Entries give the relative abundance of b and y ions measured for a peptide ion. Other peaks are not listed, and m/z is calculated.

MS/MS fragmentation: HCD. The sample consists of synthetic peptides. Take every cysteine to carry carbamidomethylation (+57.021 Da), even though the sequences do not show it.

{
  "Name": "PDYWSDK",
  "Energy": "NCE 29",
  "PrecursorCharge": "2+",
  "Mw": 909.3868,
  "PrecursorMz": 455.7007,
  "mz": [147.113,213.087,262.140,349.172,376.150,535.251,698.314,764.289,813.341],
  "y": [390,539,170,460,190,310,589,40,999],
  "ion": ["y1","b2","y2","y3","b3","y4","y5","b6","y6"]
}

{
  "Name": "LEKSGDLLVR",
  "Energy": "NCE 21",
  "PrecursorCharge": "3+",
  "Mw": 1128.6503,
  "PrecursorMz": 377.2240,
  "mz": [175.119,194.139,243.134,250.681,258.145,274.187,315.658,372.200,387.271,428.742,444.269,458.261,500.355,508.790,515.282,615.382,630.309,672.404,743.393,759.436,856.477],
  "y": [120,140,120,80,30,849,170,110,949,20,609,10,180,999,30,30,410,80,320,370,20],
  "ion": ["y1","y3(2+)","b2","y4(2+)","b5(2+)","y2","b6(2+)","b7(2+)","y3","b8(2+)","y8(2+)","b4","y4","y9(2+)","b5","y5","b6","y6","b7","y7","b8"]
}

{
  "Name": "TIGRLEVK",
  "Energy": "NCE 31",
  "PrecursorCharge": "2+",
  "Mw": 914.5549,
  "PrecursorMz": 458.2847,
  "mz": [147.113,215.139,246.181,335.698,351.219,375.224,407.761,428.262,488.308,541.346,670.388,701.430,769.457,814.515],
  "y": [430,120,450,40,30,10,100,80,10,40,999,809,320,70],
  "ion": ["y1","b2","y2","b6(2+)","y6(2+)","y3","y7(2+)","b4","y4","b5","b6","y6","b7","y7"]
}

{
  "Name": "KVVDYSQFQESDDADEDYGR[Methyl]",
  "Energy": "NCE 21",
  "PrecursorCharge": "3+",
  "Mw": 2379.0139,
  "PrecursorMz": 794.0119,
  "mz": [246.156,327.239,409.219,524.246,548.277,578.723,605.329,612.798,643.244,653.289,656.314,707.274,713.828,768.316,771.341,780.808,806.860,820.420,839.353,864.373,928.895,954.380,967.488,1027.398,1069.407,1095.547,1156.439,1285.481],
  "y": [130,180,320,200,659,190,460,799,220,220,160,140,190,999,859,330,799,440,400,350,140,579,220,180,490,370,749,410],
  "ion": ["y2","b3","y3","y4","b9(2+)","y10(2+)","b5","b10(2+)","y11(2+)","y5","b11(2+)","y12(2+)","b12(2+)","y6","b13(2+)","y13(2+)","b14(2+)","b7","y7","b15(2+)","b16(2+)","y8","b8","y17(2+)","y9","b9","y10","y11"]
}

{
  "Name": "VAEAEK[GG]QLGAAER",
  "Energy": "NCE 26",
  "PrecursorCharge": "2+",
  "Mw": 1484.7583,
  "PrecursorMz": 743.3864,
  "mz": [171.113,175.119,300.155,304.162,371.193,375.199,493.773,500.235,503.257,558.294,593.812,616.341,658.334,693.852,742.373,744.400,870.432,983.516,986.538,1115.580,1182.611,1186.617],
  "y": [430,300,360,170,160,260,170,300,999,190,460,599,689,470,400,809,270,549,450,609,270,360],
  "ion": ["b2","y1","b3","y2","b4","y3","y8(2+)","b5","y5","y9(2+)","y10(2+)","y6","y11(2+)","y12(2+)","b6","y7","b7","b8","y8","y9","b11","y10"]
}

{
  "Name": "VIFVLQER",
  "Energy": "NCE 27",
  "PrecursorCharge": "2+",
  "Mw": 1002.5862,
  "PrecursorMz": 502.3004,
  "mz": [175.119,213.160,304.162,360.228,396.224,432.220,452.766,459.297,545.304,644.373,791.441,904.525],
  "y": [20,260,20,80,40,70,10,30,290,220,999,50],
  "ion": ["y1","b2","y2","b3","y6(2+)","y3","y7(2+)","b4","y4","y5","y6","y7"]
}

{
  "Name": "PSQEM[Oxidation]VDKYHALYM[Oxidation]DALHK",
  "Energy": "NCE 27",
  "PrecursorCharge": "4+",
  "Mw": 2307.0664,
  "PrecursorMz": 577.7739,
  "mz": [147.113,185.092,284.172,365.681,397.256,411.185,434.864,442.193,447.213,468.293,472.559,502.590,503.755,526.913,539.273,575.925,583.320,589.229,607.803,614.268,616.274,622.967,651.793,665.982,689.335,708.335,708.668,721.328,730.355,737.678,753.382,789.867,810.896,893.419,920.898,1006.503],
  "y": [333,166,250,83,83,333,333,166,333,166,333,83,250,166,166,166,416,166,83,416,500,83,749,83,83,583,333,166,500,999,166,83,166,500,166,83],
  "ion": ["y1","b2","y2","y6(2+)","y3","b10(3+)","b11(3+)","b4","y7(2+)","y4","b12(3+)","y12(3+)","y8(2+)","b13(3+)","y9(2+)","b14(3+)","y5","b5","y10(2+)","b15(3+)","b10(2+)","y15(3+)","b11(2+)","y16(3+)","y11(2+)","b12(2+)","y17(3+)","b18(3+)","y6","y18(3+)","y12(2+)","b13(2+)","y13(2+)","y7","b15(2+)","y8"]
}

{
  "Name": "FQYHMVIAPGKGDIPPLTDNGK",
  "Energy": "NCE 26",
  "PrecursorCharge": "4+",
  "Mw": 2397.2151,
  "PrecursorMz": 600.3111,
  "mz": [147.113,204.134,267.630,276.134,318.177,372.698,403.686,421.224,433.204,460.228,470.253,495.747,519.934,534.252,552.285,576.257,627.838,647.336,656.349,704.875,707.297,708.370,722.856,740.394,744.389,779.398,796.936,806.365,841.441,846.470,919.449,932.993,954.525,990.487,1069.552],
  "y": [90,20,30,100,120,80,80,809,50,50,30,110,30,490,210,50,50,350,30,440,70,90,300,180,999,729,90,280,220,60,320,40,30,360,30],
  "ion": ["y1","y2","y5(2+)","b2","y3","y7(2+)","b6(2+)","y8(2+)","y4","b7(2+)","y14(3+)","b8(2+)","b14(3+)","y5","b15(3+)","b4","y12(2+)","y6","y13(2+)","y14(2+)","b5","y20(3+)","b13(2+)","y15(2+)","y7","b14(2+)","y16(2+)","b6","y8","y17(2+)","b7","b17(2+)","y9","b8","y10"]
}

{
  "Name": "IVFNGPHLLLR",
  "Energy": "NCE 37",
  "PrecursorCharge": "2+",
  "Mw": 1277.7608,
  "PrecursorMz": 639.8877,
  "mz": [175.119,213.160,288.203,326.219,374.745,401.287,403.256,460.277,514.371,533.811,583.346,748.483,765.404,805.504,919.547,1066.616],
  "y": [999,218,218,51,51,90,38,102,102,115,64,166,218,295,320,551],
  "ion": ["y1","b2","y2","y5(2+)","y6(2+)","y3","y7(2+)","y8(2+)","y4","y9(2+)","y10(2+)","y6","b7","y7","y8","y9"]
}